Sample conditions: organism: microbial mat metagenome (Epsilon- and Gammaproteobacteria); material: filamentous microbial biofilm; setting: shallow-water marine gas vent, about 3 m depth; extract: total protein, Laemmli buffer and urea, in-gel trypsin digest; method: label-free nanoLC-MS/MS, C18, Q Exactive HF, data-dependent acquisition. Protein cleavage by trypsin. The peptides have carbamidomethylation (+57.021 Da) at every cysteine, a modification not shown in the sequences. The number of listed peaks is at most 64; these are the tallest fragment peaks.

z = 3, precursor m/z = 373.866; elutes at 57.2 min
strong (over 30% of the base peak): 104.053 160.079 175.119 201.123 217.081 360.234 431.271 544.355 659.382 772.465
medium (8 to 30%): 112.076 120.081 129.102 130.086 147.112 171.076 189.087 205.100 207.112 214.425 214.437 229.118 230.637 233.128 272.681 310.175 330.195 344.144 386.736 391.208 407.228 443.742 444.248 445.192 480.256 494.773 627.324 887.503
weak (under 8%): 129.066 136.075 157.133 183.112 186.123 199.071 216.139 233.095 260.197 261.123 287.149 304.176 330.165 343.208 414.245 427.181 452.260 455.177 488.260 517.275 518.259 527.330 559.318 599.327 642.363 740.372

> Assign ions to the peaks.
ion	m/z
y1 +R	175.119
y3 +GK	360.234
y4 +A	431.271
y4 2+	216.139
y5 +L	544.355
y5 2+	272.681
y6 +D	659.382
y6 2+	330.195
y7 +L	772.465
y7 2+	386.736
y8 2+ +D	444.248
y9 2+ +T	494.773
b2 +MT	233.095
y3-NH3	343.208
y4-NH3	414.245
y5-NH3	527.330
a2	205.100
int AG	129.066
int GK	186.123
int TD-CO	189.087
int TD-H2O	199.071
int DL-CO	201.123
int TD	217.081
int DL	229.118
int TDL	330.165
int DLD	344.144
int TDLD	445.192
imm(M)	104.053

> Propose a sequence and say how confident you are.
1. MTDLDLAGKR (90%)
2. MTDIDLAGKR (10%)
Mass alone cannot separate the I and L versions.

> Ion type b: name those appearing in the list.
b2.